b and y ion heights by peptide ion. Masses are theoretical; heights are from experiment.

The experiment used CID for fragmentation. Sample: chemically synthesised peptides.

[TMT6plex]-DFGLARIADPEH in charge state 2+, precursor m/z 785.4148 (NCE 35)
345.197 7 b1
382.172 13 y3
445.258 2 b6^2
492.266 1 b2
537.319 2 b8^2
549.287 2 b3
594.832 100 b9^2
613.320 3 y11^2
643.359 2 b10^2
662.371 4 b4
681.320 1 y6
707.880 14 b11^2
733.408 8 b5
889.509 2 b6
908.458 2 y8
1021.543 1 y9
1073.630 2 b8
1078.564 2 y10
1188.657 38 b9
1225.632 5 y11
1414.753 4 b11

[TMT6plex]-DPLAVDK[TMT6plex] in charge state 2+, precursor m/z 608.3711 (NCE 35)
331.208 1 y4^2
345.197 80 b1
376.276 68 y1
436.276 4 y6^2
442.250 2 b2
491.303 17 y2
555.334 11 b3
590.371 20 y3
626.371 15 b4
661.408 15 y4
725.440 12 b5
774.492 3 y5
840.466 54 b6
871.545 100 y6

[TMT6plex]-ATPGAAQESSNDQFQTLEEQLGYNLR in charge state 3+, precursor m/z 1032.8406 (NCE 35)
301.207 5 b1
402.255 65 b2
499.308 3 b3
556.329 5 b4
561.283 3 y9^2
565.309 33 y4
617.825 3 y10^2
622.331 100 y5
627.366 18 b5
668.349 3 y11^2
698.403 27 b6
732.378 12 y12^2
735.415 60 y6
826.462 30 b7
863.473 45 y7
869.942 10 y14^2
927.455 8 y15^2
955.505 48 b8
984.477 15 y16^2
992.516 90 y8
1042.537 20 b9
1071.509 8 y18^2
1121.559 73 y9
1129.569 20 b10
1136.030 5 y19^2
1200.059 5 y20^2
1234.643 25 y10
1235.578 20 y21^2
1243.612 20 b11
1299.607 3 y23^2
1335.690 30 y11
1358.639 15 b12
1398.657 5 y25^2
1463.749 12 y12
1486.697 18 b13
1610.817 3 y13
1633.766 18 b14
1761.824 10 b15
1862.872 3 b16
1975.956 5 b17

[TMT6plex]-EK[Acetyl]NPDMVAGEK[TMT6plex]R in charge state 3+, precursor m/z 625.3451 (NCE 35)
266.692 16 y2^2
322.184 2 b3^2
331.213 5 y3^2
359.213 5 b1
395.243 2 y5^2
428.224 7 b5^2
444.777 2 y6^2
493.744 1 b6^2
510.297 100 y7^2
529.318 7 b2
532.377 5 y2
543.279 13 b7^2
567.811 2 y8^2
607.308 9 b9^2
616.337 8 y9^2
643.361 20 b3
661.419 4 y3
673.358 5 y10^2
718.441 4 y4
740.414 2 b4
758.411 13 y11^2
789.478 6 y5
850.458 17 b11^2
855.441 47 b5
888.546 2 y6
986.481 6 b6
1019.587 3 y7
1085.550 3 b7
1231.667 2 y9
1342.651 3 b10

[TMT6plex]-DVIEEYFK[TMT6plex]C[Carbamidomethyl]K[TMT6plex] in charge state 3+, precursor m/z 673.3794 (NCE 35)
345.197 56 b1
376.276 94 y1
444.266 30 b2
447.286 22 y3^2
520.820 51 y4^2
536.306 62 y2
557.350 37 b3
602.352 100 y5^2
666.873 67 y6^2
686.392 61 b4
731.394 60 y7^2
741.916 61 b8^2
787.936 84 y8^2
815.435 69 b5
821.931 27 b9^2
837.470 99 y9^2
893.564 23 y3
978.498 19 b6
1040.633 3 y4
1125.567 14 b7
1203.696 7 y5